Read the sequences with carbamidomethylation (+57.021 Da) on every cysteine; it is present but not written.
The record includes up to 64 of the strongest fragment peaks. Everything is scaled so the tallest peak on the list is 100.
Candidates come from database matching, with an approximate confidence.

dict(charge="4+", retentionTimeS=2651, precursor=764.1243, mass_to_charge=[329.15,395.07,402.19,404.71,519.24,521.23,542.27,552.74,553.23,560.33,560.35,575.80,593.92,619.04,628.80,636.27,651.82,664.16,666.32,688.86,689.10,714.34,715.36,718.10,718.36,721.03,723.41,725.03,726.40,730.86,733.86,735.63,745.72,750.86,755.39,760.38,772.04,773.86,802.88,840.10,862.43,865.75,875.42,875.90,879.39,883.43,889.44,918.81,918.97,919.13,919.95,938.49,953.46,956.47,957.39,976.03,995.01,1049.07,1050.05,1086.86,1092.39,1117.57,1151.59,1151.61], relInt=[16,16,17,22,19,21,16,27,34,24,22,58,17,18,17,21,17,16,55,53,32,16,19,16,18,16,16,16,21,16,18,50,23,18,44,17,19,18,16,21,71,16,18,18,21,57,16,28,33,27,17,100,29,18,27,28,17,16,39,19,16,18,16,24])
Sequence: DADPHFHHFLLSQTEKPAVCYQAITK, probable
PTMs: only the fixed ones; Monoisotopic mass: 3052.4865 Da; Mass error: -6.0 ppm; Intensity explained: 32%; Bond coverage: 12 of 25; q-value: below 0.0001; Taxon: Homo sapiens
Peaks accounted for:
560.35	y5
723.41	y6
883.43	y7
575.80	y10^2+
862.43	y15^2+
918.97	y16^2+
1049.07	y18^2+
1117.57	y19^2+
840.10	y21^3+
688.86	y23^4+
956.47	y24^3+
957.39	b8
552.74	b9^2+
879.39	b15-H2O^2+
553.23	b9^2+ iso1
689.10	y23^4+ iso1

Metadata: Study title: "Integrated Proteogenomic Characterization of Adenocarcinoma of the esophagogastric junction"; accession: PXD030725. Sample source (organism): Homo sapiens. Proteomic and phosphoproteomic profiling of esophagogastric junction adenocarcinoma tumors and paired normal adjacent tissues from patients. The design supports tumor versus normal adjacent tissue comparisons and comparison of proteomic subtypes among tumors. Protein digestion was performed with trypsin. The spectra were recorded on autoflex.